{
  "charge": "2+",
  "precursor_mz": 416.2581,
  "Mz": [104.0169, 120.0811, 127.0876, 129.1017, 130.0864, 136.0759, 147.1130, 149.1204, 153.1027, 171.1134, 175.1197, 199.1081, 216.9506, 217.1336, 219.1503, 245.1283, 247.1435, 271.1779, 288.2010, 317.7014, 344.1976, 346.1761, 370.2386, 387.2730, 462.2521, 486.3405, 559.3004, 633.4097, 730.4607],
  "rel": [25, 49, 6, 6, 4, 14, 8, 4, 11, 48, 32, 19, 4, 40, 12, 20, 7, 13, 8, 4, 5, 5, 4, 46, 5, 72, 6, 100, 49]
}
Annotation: immonium F 120.0811 | a_2 171.1134 | y_1 175.1197 | b_2 199.1081 | PF-CO internal 217.1336 | FV-CO internal 219.1503 | PF internal 245.1283 | FV internal 247.1435 | y_2-NH3 271.1779 | y_2 288.2010 | PFV internal 344.1976 | b_3 346.1761 | y_3 387.2730 | y_4 486.3405 | y_5 633.4097 | y_6 730.4607
Suggested sequence: TPFVVIR
Conf.: 99%
PTMs: none
Precursor error: +0.3 ppm
Explained intensity: 84%
Bond coverage: 6 of 6
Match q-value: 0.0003
Species: Bacillus subtilis
Observed mass: 830.502 Da
Order not shown by the fragments: none

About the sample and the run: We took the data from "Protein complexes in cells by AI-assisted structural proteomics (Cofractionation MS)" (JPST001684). The sample originates from Bacillus subtilis subsp. subtilis str. 168. Conditions of this sample: strain: 168. Proteolysis: trypsin. The measurements were made on Q Exactive.